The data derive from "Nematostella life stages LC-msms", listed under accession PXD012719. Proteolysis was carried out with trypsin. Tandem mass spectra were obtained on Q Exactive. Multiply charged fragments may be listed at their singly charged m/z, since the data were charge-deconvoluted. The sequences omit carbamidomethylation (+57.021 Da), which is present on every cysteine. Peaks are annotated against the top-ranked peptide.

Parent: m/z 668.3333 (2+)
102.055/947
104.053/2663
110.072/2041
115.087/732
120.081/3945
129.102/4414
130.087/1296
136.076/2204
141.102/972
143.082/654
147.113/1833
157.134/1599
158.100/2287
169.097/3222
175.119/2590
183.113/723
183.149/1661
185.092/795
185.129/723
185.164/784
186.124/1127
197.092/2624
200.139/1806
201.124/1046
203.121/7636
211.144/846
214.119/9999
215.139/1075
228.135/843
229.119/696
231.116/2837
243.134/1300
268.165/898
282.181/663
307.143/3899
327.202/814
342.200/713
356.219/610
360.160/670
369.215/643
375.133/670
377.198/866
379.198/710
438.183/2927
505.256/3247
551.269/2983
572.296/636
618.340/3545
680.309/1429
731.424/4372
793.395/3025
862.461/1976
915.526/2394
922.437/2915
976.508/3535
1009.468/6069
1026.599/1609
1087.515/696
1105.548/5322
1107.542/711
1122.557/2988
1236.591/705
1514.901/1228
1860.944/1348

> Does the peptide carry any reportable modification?
No, none to report.

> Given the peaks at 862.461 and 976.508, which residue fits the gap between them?
The gap amounts to 114.047; the matching residue is asparagine (N) at residue mass 114.043.

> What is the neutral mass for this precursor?
The value is 1334.652 Da, the product of (m/z − 1.00728) and 2.

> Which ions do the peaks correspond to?
y(1): 175.119
y(3): 377.198
y(4): 505.256
y(5): 618.340
y(6): 731.424
y(7): 862.461
y(8): 976.508
y(9): 1105.548
b(2): 231.116
b(3): 360.160
a(2): 203.121
int. ENM: 375.133
imm. E: 102.055
imm. M: 104.053

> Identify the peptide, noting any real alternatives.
{"MVENMLIQMAR": 0.99}